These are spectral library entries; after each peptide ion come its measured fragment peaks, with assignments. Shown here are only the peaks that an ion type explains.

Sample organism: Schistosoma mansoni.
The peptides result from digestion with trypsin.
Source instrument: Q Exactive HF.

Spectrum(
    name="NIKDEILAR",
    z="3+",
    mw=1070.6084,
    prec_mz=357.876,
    masses=[716.393, 601.364, 600.298, 472.324, 471.255, 454.229, 373.172, 342.213, 339.202, 246.156, 245.077, 244.129, 228.134, 227.174, 200.139, 199.180, 185.128, 175.119, 158.092, 157.133, 88.040, 87.055, 86.097, 84.081, 84.045],
    heights=[117, 28, 103, 49, 16, 24, 26, 17, 17, 238, 17, 19, 18, 15, 115, 15, 18, 263, 19, 18, 57, 35, 1000, 211, 13],
    ann=["y6", "y5", "b5", "y4", "b4", "b4-NH3", "int(KDE)", "y3-NH3", "b3-NH3", "y2", "int(DE)", "int(KD)", "b2", "int(IL)", "a2", "int(IL-CO)", "int(LA)", "y1", "y1-NH3", "int(LA-CO)", "imm. D", "a1", "imm. L/I", "imm. K-NH3", "imm. E-H2O"]
)
Probability: 99%

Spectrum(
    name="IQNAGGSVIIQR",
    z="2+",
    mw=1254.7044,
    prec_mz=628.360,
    masses=[1125.593, 1014.565, 997.537, 900.522, 829.486, 772.464, 715.447, 529.345, 416.261, 356.193, 339.165, 303.177, 286.151, 243.108, 242.149, 225.122, 175.119, 158.092, 101.071],
    heights=[51, 1000, 64, 297, 530, 179, 74, 68, 79, 63, 21, 25, 16, 32, 160, 79, 78, 19, 41],
    ann=["y11-NH3", "y10", "y10-NH3", "y9", "y8", "y7", "y6", "y4", "y3", "b3", "b3-NH3", "y2", "y2-NH3", "int(NAG)", "b2", "b2-NH3", "y1", "y1-NH3", "imm. Q"]
)
Probability: 99%

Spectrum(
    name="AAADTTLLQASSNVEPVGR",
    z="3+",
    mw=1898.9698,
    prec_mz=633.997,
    masses=[1256.658, 1143.579, 1015.515, 998.483, 944.478, 927.456, 885.465, 857.444, 770.415, 739.395, 685.370, 656.373, 644.326, 626.315, 557.302, 539.293, 531.241, 513.228, 431.214, 430.194, 428.260, 411.235, 316.187, 298.178, 288.119, 270.107, 242.149, 232.140, 215.139, 214.634, 197.128, 186.123, 175.118, 169.133, 143.081],
    heights=[70, 103, 448, 48, 428, 54, 52, 298, 261, 53, 100, 236, 123, 165, 496, 51, 40, 35, 33, 35, 1000, 84, 30, 30, 45, 33, 68, 133, 36, 35, 61, 29, 90, 33, 232],
    ann=["y12", "y11", "y10", "y10-NH3", "y9", "y9-NH3", "b9", "y8", "y7", "b8-H2O", "y13^2+", "y6", "b7", "b7-H2O", "y5", "y5-H2O", "b6", "b6-H2O", "int(DTTL)", "b5", "y4", "y4-NH3", "int(TTL)", "int(TTL-H2O)", "int(ADT)", "int(ADT-H2O)", "int(LQ)", "y2", "int(TL)", "y4^2+", "int(PV)", "a3", "y1", "int(PV-CO)", "b2"]
)
Probability: 99%